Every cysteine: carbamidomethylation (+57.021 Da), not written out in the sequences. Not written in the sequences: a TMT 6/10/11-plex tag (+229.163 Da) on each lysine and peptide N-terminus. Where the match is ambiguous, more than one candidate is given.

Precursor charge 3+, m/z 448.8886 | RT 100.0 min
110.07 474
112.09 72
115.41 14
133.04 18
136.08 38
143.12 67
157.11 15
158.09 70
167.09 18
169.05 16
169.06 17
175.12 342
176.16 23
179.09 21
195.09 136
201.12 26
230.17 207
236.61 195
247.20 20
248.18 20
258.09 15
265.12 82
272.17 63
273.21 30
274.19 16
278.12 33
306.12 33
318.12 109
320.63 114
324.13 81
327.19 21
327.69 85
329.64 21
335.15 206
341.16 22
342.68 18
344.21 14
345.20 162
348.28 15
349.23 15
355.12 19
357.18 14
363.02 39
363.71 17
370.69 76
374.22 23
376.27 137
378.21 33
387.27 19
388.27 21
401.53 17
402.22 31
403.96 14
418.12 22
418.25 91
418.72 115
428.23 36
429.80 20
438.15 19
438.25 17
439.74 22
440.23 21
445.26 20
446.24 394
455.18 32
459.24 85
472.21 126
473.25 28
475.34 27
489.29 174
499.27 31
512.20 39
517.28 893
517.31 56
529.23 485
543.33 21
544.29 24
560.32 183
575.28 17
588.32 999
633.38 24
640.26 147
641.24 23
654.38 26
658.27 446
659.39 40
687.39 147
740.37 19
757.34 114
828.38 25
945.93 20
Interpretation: DTAAVEGHCR
How sure: 0.99
Modified residues: only the fixed ones
Molecular formula: C51[13C]4H90N17[15N]O19S
Calculated monoisotopic mass: 1343.6455 Da
Explained intensity: 81%
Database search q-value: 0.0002
Taxon: Chlamydomonas reinhardtii
Observed mass: 1343.644 Da
Order not fixed by the main ion series: none
Identified fragments:
- 175.12: y1+
- 335.15: y2+
- 472.21: y3+
- 236.61: y3++
- 529.23: y4+
- 265.12: y4++
- 658.27: y5+
- 329.64: y5++
- 757.34: y6+
- 828.38: y7+
- 345.20: b1+
- 446.24: b2+
- 517.28: b3+
- 588.32: b4+
- 687.39: b5+
- 157.11: y1-H2O+
- 158.09: y1-NH3+
- 318.12: y2-NH3+
- 455.18: y3-NH3+
- 512.20: y4-NH3+
- 640.26: y5-H2O+
- 641.24: y5-NH3+
- 320.63: y5-H2O++
- 428.23: b2-H2O+
- 499.27: b3-H2O+
- 418.25: a2+
- 489.29: a3+
- 560.32: a4+
- 659.39: a5+
- 167.09: GH-CO internal
- 195.09: GH internal
- 306.12: EGH-H2O internal
- 324.13: EGH internal
- 355.12: GHC internal
- 357.18: AVEG internal
- 110.07: Imm-H
- 112.09: Imm-R-NH3
- 133.04: Imm-C(cam)
- 230.17: intact tag

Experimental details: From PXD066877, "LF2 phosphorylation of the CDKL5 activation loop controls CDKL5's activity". Sampled organism(s): Chlamydomonas reinhardtii. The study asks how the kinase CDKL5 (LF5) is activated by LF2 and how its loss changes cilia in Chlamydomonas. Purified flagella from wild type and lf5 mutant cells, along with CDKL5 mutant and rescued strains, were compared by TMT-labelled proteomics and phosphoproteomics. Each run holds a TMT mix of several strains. Conditions of this sample: method: TMT 6-plex, Q Exactive Plus. Enzyme: trypsin. Peptides were fragmented with HCD.